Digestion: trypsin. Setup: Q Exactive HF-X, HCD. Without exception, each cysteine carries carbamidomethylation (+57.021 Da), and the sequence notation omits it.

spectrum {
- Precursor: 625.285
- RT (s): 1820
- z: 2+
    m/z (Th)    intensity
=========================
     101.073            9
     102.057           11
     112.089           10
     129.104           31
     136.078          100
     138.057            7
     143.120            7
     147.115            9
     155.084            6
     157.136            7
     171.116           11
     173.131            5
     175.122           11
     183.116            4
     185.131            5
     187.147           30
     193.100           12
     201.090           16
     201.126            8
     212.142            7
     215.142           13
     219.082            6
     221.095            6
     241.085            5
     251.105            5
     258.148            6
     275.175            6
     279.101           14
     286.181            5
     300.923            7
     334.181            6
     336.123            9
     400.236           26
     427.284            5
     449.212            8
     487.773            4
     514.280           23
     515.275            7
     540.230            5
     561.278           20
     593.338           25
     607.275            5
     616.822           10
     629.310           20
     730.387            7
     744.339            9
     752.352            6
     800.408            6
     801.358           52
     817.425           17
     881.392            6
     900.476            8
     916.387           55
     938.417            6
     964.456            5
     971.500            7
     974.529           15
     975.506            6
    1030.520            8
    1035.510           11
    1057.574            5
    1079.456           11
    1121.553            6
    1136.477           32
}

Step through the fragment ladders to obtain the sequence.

With a charge of 2+, the precursor at m/z 625.285 amounts to 1248.555 Da as a neutral molecule.

Reading from the C-terminal end, the y series starts at water plus a proton (19.018):
y1 175.122: +156.104 = R
y3 400.236: +225.114 = a mass that would fit P + Q
y4 514.280: +114.044 = N
y5 629.310: +115.030 = D
y6 744.339: +115.029 = D
y7 801.358: +57.019 = G
y8 916.387: +115.029 = D
y9 1079.456: +163.069 = Y
y10 1136.477: +57.021 = G
Intact peptide (MH+) less the final y ion: 113.09 = L/I

The b ions, taken from the N-terminus, build up from a proton (1.007):
b2 171.116: +170.109 = a mass that would fit A + V, or G + L/I
b3 334.181: +163.065 = Y
b4 449.212: +115.031 = D

These singly charged ions give only part of the sequence: LGYDGDDN[gap 225.114]R. L is written for L/I.

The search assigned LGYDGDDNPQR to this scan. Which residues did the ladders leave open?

- PQ: calculated 225.111, observed 225.114
Total: 1248.537 Da calculated, 1248.555 Da from the precursor.

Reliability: 0.99
Matched peaks: 175.122 (y1), 400.236 (y3), 514.280 (y4), 629.310 (y5), 744.339 (y6), 801.358 (y7), 916.387 (y8), 1079.456 (y9), 540.230 (y9++), 1136.477 (y10), 171.116 (b2), 334.181 (b3), 449.212 (b4), 143.120 (a2), 193.100 (internal-GY-CO), 221.095 (internal-GY), 251.105 (internal-YD-CO), 279.101 (internal-YD), 336.123 (internal-GYD), 101.073 (imm. Q), 112.089 (imm. R-NH3), 136.078 (imm. Y)